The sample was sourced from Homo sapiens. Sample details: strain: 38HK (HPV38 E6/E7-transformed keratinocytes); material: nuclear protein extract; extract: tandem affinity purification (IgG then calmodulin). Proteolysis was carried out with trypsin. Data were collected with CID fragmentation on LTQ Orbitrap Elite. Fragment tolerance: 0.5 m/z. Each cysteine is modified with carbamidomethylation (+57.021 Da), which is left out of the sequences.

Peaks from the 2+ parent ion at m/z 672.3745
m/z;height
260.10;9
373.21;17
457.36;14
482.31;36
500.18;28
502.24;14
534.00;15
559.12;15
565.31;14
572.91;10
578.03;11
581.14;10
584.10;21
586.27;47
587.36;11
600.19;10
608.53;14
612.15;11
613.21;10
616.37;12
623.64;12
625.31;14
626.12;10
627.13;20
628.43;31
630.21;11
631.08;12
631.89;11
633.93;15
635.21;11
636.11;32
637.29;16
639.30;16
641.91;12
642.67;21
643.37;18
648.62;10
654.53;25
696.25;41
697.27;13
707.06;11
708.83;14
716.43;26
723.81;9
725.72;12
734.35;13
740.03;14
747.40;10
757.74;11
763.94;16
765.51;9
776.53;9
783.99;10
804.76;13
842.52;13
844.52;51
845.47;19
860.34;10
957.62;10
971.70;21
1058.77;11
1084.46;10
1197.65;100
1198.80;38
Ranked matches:
  (carb)-ELTLQDVELLK	90%
Modified residues: carbamylation on the N-terminus | Chemical formula: C59H102N14O21 | Theoretical neutral mass: 1342.7344 Da | Mass error: +0.0 ppm | Share of listed intensity explained: 40% | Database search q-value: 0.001 | Source protein: E3 ubiquitin-protein ligase TRIM32 (TRIM32, Q13049) | Organism: Homo sapiens | Neutral mass: 1342.734 Da | Order not fixed by the main ion series: D6-V7
Assignments: 260.10 = y2; 373.21 = y3; 502.24 = y4; 716.43 = y6; 844.52 = y7; 957.62 = y8; 1058.77 = y9; 586.27 = y10^2; 500.18 = b4; 628.43 = b5; 842.52 = b7; 1084.46 = b9; 1197.65 = b10; 482.31 = b4-H2O; 845.47 = y7 iso1; 1198.80 = b10 iso1